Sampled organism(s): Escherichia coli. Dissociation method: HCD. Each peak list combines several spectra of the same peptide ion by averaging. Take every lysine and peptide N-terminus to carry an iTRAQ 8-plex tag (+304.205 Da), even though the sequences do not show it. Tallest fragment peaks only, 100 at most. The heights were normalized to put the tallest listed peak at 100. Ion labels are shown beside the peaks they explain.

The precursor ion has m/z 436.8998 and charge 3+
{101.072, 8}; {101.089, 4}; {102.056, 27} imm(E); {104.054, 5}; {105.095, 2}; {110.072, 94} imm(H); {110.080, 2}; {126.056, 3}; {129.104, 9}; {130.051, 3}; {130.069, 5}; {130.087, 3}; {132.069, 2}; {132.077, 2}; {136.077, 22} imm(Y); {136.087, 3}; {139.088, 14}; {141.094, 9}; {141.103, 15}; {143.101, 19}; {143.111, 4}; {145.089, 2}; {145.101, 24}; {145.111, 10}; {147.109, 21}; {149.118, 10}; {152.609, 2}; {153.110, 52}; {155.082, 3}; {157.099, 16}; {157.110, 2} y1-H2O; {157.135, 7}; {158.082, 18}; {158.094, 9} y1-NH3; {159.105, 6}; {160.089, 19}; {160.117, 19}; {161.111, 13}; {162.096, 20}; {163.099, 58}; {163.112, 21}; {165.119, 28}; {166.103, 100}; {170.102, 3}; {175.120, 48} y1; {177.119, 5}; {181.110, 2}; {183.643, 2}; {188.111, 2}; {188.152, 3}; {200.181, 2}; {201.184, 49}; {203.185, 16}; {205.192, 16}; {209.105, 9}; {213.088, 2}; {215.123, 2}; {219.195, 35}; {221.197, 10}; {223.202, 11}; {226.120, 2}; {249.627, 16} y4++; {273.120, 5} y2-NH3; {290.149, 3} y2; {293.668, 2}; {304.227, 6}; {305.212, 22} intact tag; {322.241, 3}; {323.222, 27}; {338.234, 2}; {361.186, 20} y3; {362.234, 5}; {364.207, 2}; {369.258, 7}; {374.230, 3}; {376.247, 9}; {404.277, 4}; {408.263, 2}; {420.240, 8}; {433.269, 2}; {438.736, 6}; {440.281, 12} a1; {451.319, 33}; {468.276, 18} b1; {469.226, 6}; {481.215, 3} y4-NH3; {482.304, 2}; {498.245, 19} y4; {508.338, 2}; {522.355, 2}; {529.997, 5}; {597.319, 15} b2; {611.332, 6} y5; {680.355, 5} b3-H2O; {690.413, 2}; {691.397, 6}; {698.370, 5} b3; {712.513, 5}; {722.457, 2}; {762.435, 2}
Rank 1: YETLHADR
Confidence: very strong, 99%
Other contenders: -
Modifications: only the fixed ones
Theoretical neutral mass: 1307.6777 Da
Organism: Escherichia coli
Order taken from the database: none